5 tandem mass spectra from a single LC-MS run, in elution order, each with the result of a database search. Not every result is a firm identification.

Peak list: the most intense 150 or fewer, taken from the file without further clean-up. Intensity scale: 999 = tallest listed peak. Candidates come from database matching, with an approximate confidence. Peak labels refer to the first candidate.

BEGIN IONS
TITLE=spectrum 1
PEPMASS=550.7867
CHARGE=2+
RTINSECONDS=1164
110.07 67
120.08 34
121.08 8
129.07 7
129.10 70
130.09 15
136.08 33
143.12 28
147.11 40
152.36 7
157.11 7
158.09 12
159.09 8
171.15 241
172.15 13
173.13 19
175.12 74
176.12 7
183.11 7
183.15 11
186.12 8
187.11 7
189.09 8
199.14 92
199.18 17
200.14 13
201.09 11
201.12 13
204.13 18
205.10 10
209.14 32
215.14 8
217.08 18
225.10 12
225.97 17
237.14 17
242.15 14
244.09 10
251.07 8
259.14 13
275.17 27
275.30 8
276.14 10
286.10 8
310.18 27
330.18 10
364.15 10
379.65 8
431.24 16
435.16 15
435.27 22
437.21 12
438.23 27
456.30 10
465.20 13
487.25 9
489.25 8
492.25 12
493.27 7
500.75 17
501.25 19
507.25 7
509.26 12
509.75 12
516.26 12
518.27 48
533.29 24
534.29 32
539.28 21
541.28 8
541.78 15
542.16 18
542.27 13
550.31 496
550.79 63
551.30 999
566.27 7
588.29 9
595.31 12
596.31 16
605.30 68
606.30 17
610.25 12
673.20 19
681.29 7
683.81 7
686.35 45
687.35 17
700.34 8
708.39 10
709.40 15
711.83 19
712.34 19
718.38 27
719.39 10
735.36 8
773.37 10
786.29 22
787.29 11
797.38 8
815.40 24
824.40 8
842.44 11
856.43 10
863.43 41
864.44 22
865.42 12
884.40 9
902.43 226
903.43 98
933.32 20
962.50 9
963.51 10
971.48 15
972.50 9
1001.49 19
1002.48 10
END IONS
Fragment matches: 171.15 (a2); 902.43 (y8); 903.43 (y8 13C); 199.14 (b2); 129.10 (y1-H2O); 686.35 (y6); 147.11 (y1); 120.08 (imm(F)); 136.08 (imm(Y)); 438.23 (y4); 275.17 (y3); 815.40 (y7); 539.28 (y5); 501.25 (y9²⁺); 1001.49 (y9); 217.08 (int. SE); 204.13 (y2); 687.35 (y6 13C); 130.09 (y1-NH3); 541.78 (precursor-H2O²⁺); 465.20 (int. SEFT); 172.15 (a2 13C); 542.27 (precursor-NH3²⁺); 492.25 (y9-H2O²⁺); 364.15 (int. SEF); 1002.48 (y9 13C); 884.40 (y8-H2O); 121.08 (imm(F) 13C); 189.09 (int. SE-CO); 797.38 (y7-H2O); 186.12 (y2-H2O); 187.11 (y2-NH3); 129.07 (int. AG)
Assignment: VVSEFTYAGK
Probability: 99%
Competing matches: none close
Calculated monoisotopic mass: 1099.5550 Da | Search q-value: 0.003 | Termini: one end was not made by the enzyme

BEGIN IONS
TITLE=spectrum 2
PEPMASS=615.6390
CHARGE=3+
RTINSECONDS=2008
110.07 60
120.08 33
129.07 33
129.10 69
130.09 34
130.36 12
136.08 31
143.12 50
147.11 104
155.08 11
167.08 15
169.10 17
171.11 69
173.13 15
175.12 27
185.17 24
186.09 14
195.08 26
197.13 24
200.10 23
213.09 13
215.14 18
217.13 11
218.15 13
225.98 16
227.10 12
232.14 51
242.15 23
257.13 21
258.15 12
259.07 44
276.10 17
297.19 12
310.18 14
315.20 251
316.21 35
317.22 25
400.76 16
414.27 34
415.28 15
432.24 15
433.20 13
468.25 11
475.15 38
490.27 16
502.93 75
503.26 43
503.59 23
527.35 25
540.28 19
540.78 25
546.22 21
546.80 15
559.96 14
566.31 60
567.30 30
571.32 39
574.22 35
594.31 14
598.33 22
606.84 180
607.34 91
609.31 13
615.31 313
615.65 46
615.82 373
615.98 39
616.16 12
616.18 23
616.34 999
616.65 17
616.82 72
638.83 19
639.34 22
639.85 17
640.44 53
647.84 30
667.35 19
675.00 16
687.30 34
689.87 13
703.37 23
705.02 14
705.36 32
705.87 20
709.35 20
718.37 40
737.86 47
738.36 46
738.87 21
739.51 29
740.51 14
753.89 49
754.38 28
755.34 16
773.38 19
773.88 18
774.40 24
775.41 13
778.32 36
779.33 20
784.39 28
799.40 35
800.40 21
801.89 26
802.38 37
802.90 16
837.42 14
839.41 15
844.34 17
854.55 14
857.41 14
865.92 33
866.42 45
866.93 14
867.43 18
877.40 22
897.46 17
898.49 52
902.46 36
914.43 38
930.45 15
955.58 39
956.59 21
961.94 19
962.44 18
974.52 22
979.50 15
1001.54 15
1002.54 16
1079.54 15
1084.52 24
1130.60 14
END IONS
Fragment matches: 615.31 (precursor³⁺); 171.11 (b2); 566.31 (y4); 110.07 (imm(H)); 143.12 (a2); 737.86 (y13²⁺); 738.36 (y13²⁺ 13C); 615.65 (precursor³⁺ 13C); 866.42 (y17²⁺ 13C); 802.38 (y15²⁺ 13C); 902.46 (y7); 865.92 (y17²⁺); 120.08 (imm(F)); 175.12 (y1); 801.89 (y15²⁺); 774.40 (y6); 703.37 (y5); 242.15 (b3); 738.87 (y13²⁺ 13C2); 709.35 (y12²⁺); 773.38 (y14²⁺); 867.43 (y17²⁺ 13C3); 773.88 (y14²⁺ 13C); 1002.54 (y8 13C); 1001.54 (y8); 1130.60 (y9); 857.41 (y17-NH3²⁺); 866.93 (y17²⁺ 13C2); 837.42 (y16²⁺); 609.31 (precursor-H2O³⁺); 775.41 (y6 13C)
Assignment: LGAGAGDATEVQAHPFFR selected as M+1
Probability: 99%
Competing matches: none close
Calculated monoisotopic mass: 1842.9013 Da | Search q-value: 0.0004

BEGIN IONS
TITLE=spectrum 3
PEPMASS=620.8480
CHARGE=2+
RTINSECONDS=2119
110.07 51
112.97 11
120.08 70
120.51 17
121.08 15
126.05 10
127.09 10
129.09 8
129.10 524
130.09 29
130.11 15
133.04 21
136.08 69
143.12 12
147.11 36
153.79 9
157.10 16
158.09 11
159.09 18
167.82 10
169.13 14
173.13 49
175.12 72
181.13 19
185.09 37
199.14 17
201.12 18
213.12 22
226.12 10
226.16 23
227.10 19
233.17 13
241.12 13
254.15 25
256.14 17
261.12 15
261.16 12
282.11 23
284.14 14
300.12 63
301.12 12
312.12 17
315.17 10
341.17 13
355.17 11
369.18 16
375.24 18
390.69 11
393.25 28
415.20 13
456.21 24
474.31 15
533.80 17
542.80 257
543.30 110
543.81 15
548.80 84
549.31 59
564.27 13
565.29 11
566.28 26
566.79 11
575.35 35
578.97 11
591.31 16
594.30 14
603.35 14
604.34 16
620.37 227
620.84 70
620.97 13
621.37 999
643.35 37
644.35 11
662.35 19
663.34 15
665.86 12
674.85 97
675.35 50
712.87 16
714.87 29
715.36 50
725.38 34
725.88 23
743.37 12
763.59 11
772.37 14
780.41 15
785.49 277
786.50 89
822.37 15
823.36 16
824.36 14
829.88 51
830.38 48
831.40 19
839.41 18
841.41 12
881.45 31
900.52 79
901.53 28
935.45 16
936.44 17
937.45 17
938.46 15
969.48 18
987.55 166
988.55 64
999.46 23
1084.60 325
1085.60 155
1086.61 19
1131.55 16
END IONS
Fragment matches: 129.10 (a1); 1084.60 (y10); 785.49 (y7); 542.80 (y10²⁺); 987.55 (y9); 1085.60 (y10 13C); 543.30 (y10²⁺ 13C); 786.50 (y7 13C); 900.52 (y8); 175.12 (y1); 988.55 (y9 13C); 300.12 (int. PSD); 173.13 (int. TV-CO); 185.09 (int. PS); 575.35 (y5); 393.25 (y7²⁺); 901.53 (y8 13C); 254.15 (b2); 456.21 (b4); 282.11 (int. PSD-H2O); 226.16 (a2); 375.24 (y3); 201.12 (int. TV); 533.80 (y10-H2O²⁺); 157.10 (b1); 543.81 (y10²⁺ 13C2); 130.11 (a1 13C); 474.31 (y4); 301.12 (int. PSD 13C); 158.09 (y1-NH3)
Assignment: [Carbamidomethyl]-VPSDPLTVTVR
Probability: 90%
Competing matches: none close
Calculated monoisotopic mass: 1239.6823 Da | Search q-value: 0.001

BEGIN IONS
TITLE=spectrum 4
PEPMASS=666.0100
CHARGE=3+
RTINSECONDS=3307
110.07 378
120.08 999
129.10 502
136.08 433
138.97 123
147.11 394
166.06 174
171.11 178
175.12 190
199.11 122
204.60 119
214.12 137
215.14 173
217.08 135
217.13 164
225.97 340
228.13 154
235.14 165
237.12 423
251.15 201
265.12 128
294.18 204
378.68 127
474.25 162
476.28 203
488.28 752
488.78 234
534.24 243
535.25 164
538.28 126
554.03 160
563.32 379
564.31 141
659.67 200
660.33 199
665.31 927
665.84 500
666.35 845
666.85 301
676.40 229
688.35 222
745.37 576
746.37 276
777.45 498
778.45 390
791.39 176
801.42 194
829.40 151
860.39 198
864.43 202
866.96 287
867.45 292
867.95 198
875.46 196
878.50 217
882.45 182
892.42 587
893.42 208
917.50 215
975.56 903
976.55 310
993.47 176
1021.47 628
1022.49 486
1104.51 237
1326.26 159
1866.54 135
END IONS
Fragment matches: 120.08 (imm(F)); 975.56 (y8); 488.28 (y8²⁺); 1021.47 (b9); 892.42 (b8); 745.37 (b7); 129.10 (y1-H2O); 777.45 (y6); 136.08 (imm(Y)); 147.11 (y1); 778.45 (y6 13C); 976.55 (y8 13C); 746.37 (b7 13C); 488.78 (y8²⁺ 13C); 688.35 (b6); 878.50 (y7); 893.42 (b8 13C); 864.43 (a8); 660.33 (precursor-NH3³⁺); 993.47 (a9); 235.14 (a2)
Assignment: YVRPGN[Deamidated]GFEPTFQLLEK
Probability: 70%
Competing matches: none close

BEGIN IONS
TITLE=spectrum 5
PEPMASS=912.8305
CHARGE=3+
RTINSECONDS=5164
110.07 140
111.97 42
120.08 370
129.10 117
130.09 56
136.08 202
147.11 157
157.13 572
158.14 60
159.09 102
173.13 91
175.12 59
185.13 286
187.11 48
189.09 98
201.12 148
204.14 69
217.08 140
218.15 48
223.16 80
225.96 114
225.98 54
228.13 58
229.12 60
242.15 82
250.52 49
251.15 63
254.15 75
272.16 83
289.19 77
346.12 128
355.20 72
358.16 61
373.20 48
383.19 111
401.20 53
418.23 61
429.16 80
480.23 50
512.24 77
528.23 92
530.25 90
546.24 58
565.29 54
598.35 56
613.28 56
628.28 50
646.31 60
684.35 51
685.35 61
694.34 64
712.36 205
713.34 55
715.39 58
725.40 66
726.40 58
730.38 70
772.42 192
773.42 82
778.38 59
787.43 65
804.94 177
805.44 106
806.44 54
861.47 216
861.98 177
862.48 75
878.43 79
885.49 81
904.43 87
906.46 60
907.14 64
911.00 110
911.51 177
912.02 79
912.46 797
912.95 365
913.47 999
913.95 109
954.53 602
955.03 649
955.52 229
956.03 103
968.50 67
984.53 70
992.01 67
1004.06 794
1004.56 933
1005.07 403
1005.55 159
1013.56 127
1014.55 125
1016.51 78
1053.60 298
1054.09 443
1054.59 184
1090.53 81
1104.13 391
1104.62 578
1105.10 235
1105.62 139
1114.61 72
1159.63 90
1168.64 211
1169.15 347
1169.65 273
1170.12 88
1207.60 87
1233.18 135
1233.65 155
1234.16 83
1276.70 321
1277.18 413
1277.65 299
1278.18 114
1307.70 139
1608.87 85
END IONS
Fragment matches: 1004.56 (y19²⁺ 13C); 1004.06 (y19²⁺); 955.03 (y18²⁺ 13C); 954.53 (y18²⁺); 157.13 (a2); 1054.09 (y20²⁺ 13C); 1005.07 (y19²⁺ 13C2); 1104.13 (y21²⁺); 1276.70 (y24²⁺); 1053.60 (y20²⁺); 185.13 (b2); 861.47 (y16²⁺); 1168.64 (y22²⁺); 712.36 (b7-H2O); 772.42 (y8); 1054.59 (y20²⁺ 13C2); 804.94 (y15²⁺); 911.51 (y17²⁺ 13C); 147.11 (y1); 201.12 (y2-NH3); 217.08 (int. SE); 110.07 (imm(H)); 1307.70 (y12); 1233.18 (y23²⁺); 346.12 (int. SEE); 129.10 (y1-H2O); 383.19 (b4-H2O); 911.00 (y17²⁺); 805.44 (y15²⁺ 13C); 189.09 (int. ST); 1159.63 (y22-H2O²⁺); 530.25 (b5); 1608.87 (y15); 272.16 (b3); 773.42 (y8 13C); 885.49 (y9); 289.19 (y3); 512.24 (b5-H2O); 254.15 (b3-H2O); 355.20 (int. LGPS); 730.38 (b7); 907.14 (precursor-NH3³⁺); 418.23 (y4); 158.14 (a2 13C); 229.12 (int. EV); 715.39 (y7); 613.28 (b6-H2O); 130.09 (y1-NH3); 401.20 (b4); 187.11 (int. VS); 218.15 (y2)
Assignment: ALSEETVVSVLSTLH[Carbamidomethyl]EVLGPSLEAAK
Probability: 60%
Competing matches: ALSEETVVSVLSTLHE[Carbamidomethyl]VLGPSLEAAK [10%]
The doubt is over which residue is modified.

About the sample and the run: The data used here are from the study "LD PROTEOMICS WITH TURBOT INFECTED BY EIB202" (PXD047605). The sample derives from Scophthalmus maximus. Sample conditions: material: liver lipid droplets; time: 48 hours post-injection; treatment: PBS injection (control). The protein sample was treated with trypsin for digestion. Spectra were recorded on Q Exactive HF using HCD fragmentation.